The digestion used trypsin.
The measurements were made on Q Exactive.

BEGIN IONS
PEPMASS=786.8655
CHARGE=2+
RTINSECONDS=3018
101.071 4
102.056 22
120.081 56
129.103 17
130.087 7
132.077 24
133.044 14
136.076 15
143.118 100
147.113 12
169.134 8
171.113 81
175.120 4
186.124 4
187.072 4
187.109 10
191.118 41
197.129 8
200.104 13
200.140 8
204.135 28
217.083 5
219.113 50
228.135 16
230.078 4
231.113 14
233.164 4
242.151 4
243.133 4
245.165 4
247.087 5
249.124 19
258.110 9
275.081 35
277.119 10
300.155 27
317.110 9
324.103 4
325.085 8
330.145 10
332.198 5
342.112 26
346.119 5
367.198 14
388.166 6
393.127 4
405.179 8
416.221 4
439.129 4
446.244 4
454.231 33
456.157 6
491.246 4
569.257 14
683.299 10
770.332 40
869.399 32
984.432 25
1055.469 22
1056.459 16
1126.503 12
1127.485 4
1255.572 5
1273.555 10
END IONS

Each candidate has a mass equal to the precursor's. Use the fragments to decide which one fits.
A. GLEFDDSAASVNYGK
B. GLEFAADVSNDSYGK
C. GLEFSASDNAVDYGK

GLEFAADVSNDSYGK, option B. Matches among the b and y ions: 7 for A, 13 for B and 7 for C.

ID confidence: almost certain
Fragment ions: y1 +K (147.113) | y2 +G (204.135) | y3 +Y (367.198) | y4 +S (454.231) | y5 +D (569.257) | y6 +N (683.299) | y7 +S (770.332) | y8 +V (869.399) | y9 +D (984.432) | y10 +A (1055.469) | y11 +A (1126.503) | b2 +GL (171.113) | b3 +E (300.155) | y1-18 (129.103) | y1-17 (130.087) | y2-18 (186.124) | y2-17 (187.109) | y12-18 (1255.572) | a2 (143.118) | AD internal (187.072) | FA-28 internal (191.118) | FA internal (219.113) | ND internal (230.078) | LE internal (243.133) | EF-28 internal (249.124) | AAD internal (258.110) | EF internal (277.119) | SND internal (317.110) | FAAD internal (405.179) | imm(E) (102.056) | imm(F) (120.081) | imm(Y) (136.076)